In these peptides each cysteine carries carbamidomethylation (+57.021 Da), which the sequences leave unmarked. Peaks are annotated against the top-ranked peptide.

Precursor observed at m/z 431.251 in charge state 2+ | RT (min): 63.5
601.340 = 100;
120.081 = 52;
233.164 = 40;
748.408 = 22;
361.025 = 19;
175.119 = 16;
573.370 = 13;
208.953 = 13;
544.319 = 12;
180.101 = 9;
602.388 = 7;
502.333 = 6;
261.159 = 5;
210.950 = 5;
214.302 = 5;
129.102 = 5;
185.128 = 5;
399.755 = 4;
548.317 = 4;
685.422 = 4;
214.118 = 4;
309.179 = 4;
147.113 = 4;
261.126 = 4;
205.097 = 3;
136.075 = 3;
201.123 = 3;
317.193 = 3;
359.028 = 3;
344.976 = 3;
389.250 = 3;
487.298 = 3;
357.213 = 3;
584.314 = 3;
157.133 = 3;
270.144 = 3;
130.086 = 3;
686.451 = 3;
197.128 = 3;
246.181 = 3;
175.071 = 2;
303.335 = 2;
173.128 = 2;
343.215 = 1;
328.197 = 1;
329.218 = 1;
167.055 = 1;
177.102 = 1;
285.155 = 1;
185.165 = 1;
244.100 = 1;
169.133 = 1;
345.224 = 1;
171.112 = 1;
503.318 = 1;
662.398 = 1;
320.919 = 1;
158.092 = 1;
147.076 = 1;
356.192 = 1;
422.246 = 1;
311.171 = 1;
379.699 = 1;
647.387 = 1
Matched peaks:
m/z 175.119: y1
m/z 317.193: y3
m/z 487.298: y5
m/z 544.319: y6
m/z 601.340: y7
m/z 748.408: y8
m/z 261.159: b2
m/z 158.092: y1-NH3
m/z 584.314: y7-NH3
m/z 233.164: a2
m/z 422.246: prec-H2O 2+
m/z 157.133: int. LA-CO
m/z 171.112: int. GL
m/z 177.102: int. FG-CO
m/z 185.128: int. LA
m/z 205.097: int. FG
m/z 285.155: int. GGGL
m/z 120.081: immonium F
Candidate: LFGGGLAAR
Assignment confidence: 99%
Formula: C39H64N12O10
Monoisotopic mass: 860.4868 Da
Backbone bonds with an ion: 6 of 8
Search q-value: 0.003
Precursor neutral mass: 860.487 Da
Stretches of unproven order: G5-L6

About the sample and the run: The digest was prepared with trypsin. Tandem mass spectra were obtained on Q Exactive HF.